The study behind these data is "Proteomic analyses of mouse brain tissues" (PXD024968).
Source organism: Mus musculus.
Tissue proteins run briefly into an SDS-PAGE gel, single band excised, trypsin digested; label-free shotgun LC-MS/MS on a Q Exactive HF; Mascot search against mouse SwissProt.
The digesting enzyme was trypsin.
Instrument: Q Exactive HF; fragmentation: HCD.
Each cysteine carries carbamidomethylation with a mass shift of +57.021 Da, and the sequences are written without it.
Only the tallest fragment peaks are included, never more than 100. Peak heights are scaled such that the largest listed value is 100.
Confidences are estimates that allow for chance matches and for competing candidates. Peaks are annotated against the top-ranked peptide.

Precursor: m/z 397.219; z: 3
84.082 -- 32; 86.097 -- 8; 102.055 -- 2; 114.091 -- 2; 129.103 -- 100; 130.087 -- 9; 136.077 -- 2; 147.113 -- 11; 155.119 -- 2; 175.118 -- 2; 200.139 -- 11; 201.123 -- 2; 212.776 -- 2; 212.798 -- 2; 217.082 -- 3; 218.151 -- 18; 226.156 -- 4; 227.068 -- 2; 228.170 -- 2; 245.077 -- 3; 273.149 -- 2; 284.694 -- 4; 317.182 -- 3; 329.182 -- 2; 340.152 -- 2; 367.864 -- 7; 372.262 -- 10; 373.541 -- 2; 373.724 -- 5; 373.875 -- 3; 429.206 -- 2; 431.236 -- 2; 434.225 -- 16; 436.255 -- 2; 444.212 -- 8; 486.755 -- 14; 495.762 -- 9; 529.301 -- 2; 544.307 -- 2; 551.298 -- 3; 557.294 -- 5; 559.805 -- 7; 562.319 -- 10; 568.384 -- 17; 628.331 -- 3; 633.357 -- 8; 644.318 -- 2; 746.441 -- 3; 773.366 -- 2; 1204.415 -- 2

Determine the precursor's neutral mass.
First m/z − 1.00728, then × 3: 1188.635 Da.

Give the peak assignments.
147.113 y1 +K; 218.151 y2 +A; 434.225 y4 +SE; 562.319 y5 +K; 633.357 y6 +A; 317.182 y6²⁺; 746.441 y7 +L; 373.724 y7²⁺; 431.236 y8²⁺ +D; 495.762 y9²⁺ +E; 559.805 y10²⁺ +K; 373.541 y10³⁺; 200.139 b2 +AK; 329.182 b3 +E; 444.212 b4 +D; 557.294 b5 +L; 628.331 b6 +A; 486.755 b9²⁺ +KSE; 129.103 y1-H2O; 130.087 y1-NH3; 201.123 y2-NH3; 544.307 y5-H2O; 273.149 y5-NH3²⁺; 551.298 y10-NH3²⁺; 529.301 a5; 217.082 internal SE; 227.068 internal ED-H2O; 245.077 internal ED; 84.082 immonium K-NH3; 86.097 immonium L/I; 102.055 immonium E

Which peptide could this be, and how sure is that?
AKEDLAKSEAK
Estimated probability: 0.99
Not ruled out: n/a